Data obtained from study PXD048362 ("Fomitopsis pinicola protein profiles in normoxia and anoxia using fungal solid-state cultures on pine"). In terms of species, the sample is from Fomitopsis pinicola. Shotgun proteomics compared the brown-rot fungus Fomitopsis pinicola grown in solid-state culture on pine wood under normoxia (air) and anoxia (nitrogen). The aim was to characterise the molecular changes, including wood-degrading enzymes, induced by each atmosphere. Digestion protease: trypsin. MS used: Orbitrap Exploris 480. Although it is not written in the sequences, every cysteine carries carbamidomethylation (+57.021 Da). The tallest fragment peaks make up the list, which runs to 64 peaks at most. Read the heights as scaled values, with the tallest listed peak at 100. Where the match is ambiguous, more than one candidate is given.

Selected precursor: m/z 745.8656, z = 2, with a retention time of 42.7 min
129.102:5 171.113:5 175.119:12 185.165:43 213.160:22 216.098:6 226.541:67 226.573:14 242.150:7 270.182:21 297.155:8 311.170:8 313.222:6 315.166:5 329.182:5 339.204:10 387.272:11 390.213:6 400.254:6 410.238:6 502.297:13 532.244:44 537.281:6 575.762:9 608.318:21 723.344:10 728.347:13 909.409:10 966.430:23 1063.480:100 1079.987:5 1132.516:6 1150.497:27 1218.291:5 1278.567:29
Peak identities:
m/z 171.113: internal LG
m/z 175.119: y1
m/z 185.165: a2
m/z 213.160: b2
m/z 216.098: internal TN
m/z 242.150: internal LGA
m/z 270.182: b3
m/z 329.182: internal LGAS
m/z 390.213: y3
m/z 410.238: b5-H2O
m/z 532.244: y10^2
m/z 537.281: y4
m/z 575.762: y11^2
m/z 608.318: y5
m/z 723.344: y6
m/z 909.409: y8
m/z 966.430: y9
m/z 1063.480: y10
m/z 1132.516: y11-H2O
m/z 1278.567: y13
Top candidate: VLGASPGGEDAFTNR (very strong)
PTMs: none | Molecular formula: C63H99N19O23 | Theoretical neutral mass: 1489.7161 Da | Precursor error: +0.4 ppm | Share of listed intensity explained: 66% | Backbone bonds with an ion: 11 of 14 | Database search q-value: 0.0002 | Residues whose order the peaks leave open: V1-L2, G8-E9, T13-N14